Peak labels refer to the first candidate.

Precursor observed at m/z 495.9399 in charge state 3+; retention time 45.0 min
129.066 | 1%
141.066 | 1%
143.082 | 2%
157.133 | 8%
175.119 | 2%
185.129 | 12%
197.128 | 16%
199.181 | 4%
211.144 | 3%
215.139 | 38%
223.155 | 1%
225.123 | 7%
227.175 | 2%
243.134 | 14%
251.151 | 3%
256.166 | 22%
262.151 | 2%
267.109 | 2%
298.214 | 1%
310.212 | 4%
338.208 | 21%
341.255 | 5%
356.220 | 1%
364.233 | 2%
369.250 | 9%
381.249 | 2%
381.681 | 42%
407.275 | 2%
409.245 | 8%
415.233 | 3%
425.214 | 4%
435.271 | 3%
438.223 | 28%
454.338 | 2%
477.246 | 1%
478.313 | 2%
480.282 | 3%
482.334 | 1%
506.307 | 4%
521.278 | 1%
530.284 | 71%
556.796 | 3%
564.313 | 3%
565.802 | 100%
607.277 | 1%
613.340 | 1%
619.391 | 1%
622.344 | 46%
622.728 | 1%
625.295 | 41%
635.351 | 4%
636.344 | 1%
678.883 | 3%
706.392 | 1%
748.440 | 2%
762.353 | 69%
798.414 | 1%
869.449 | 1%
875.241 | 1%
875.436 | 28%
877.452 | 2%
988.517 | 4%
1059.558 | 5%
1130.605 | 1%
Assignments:
175.119 y1+ +R
262.151 y2+ +S
425.214 y3+ +Y
625.295 y5+ +EA
762.353 y6+ +H
381.681 y6++
875.436 y7+ +L
438.223 y7++
988.517 y8+ +L
1059.558 y9+ +A
530.284 y9++
1130.605 y10+ +A
565.802 y10++
622.344 y11++ +L
415.233 y11+++
678.883 y12++ +L
243.134 b2+ +EL
356.220 b3+ +L
521.278 y9-H2O++
556.796 y10-H2O++
613.340 y11-H2O++
225.123 b2-H2O+
338.208 b3-H2O+
409.245 b4-H2O+
480.282 b5-H2O+
215.139 a2+
143.082 internal-AA
157.133 internal-LA-CO
185.129 internal-LA
199.181 internal-LL-CO
223.155 internal-LH-CO
227.175 internal-LL
251.151 internal-LH
256.166 internal-LAA
267.109 internal-HE
298.214 internal-LLA
364.233 internal-LLH
369.250 internal-LLAA
435.271 internal-ALLH
Potential peptides:
#1 ELLAALLHEAYSR, 0.99
Modified residues: none | Calculated mass: 1484.7987 Da | Bonds covered: 11 of 12 | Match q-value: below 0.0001 | Protein: N-acetyltransferase domain-containing protein (FEAC_24580, A0A0D8FUA4) | Position in protein: 88-100 | Species: Ferrimicrobium acidiphilum | Residues whose order the peaks leave open: E9-A10

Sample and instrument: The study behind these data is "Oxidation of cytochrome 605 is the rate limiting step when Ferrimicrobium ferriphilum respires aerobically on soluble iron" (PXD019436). The sample was obtained from Ferrimicrobium acidiphilum DSM 19497. The sample: strain: DSM 19497; material: cells. Proteins were digested with trypsin. Mass spectrometer Orbitrap Fusion, fragmentation HCD.